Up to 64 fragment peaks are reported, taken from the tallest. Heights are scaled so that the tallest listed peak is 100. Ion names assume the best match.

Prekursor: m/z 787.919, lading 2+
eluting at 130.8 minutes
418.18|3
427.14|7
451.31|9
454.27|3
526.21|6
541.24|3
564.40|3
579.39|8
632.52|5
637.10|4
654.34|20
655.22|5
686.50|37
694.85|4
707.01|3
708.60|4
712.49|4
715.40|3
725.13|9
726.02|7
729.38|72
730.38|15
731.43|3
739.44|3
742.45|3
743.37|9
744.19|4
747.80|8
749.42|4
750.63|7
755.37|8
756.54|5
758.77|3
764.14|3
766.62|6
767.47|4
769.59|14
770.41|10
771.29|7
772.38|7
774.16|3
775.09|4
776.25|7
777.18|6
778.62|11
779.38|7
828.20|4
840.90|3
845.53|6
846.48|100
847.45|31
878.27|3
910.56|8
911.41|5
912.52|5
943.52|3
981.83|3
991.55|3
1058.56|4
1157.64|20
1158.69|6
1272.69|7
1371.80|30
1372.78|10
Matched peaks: y4 = 418.18; y7 +PDV = 729.38; b3 +(+304.21)-VDI = 632.52; b5 +DV = 846.48; b7 +PD = 1058.56; b8 +V = 1157.64; b9 +D = 1272.69; b10 +V = 1371.80; y7 13C = 730.38; b5 13C = 847.45; b8 13C = 1158.69; b10 13C = 1372.78
Assignment: (+304.21)-VDIDVPDVDVQG 0.99
Modifications: a TMTpro tag on the N-terminus; Molecular formula: C62[13C]7H112N14[15N]2O25; Calculated monoisotopic mass: 1573.8160 Da; Backbone bonds with an ion: 6 of 11; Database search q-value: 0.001

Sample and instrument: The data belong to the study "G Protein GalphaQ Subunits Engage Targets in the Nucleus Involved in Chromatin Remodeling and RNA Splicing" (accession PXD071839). The biological material was derived from Homo sapiens. Experimental condition: strain: HEK293A; material: cells; extract: streptavidin pulldown of biotinylated proteins; multiplexed conditions: Galphaq(Q209L)-TurboID, Galphaq(wild type)-TurboID, TurboID-CaaX control. Proteolysis: trypsin. Instrument used: Orbitrap Fusion. Fragmentation used: CID. Fragment m/z values are accurate only to about 0.5.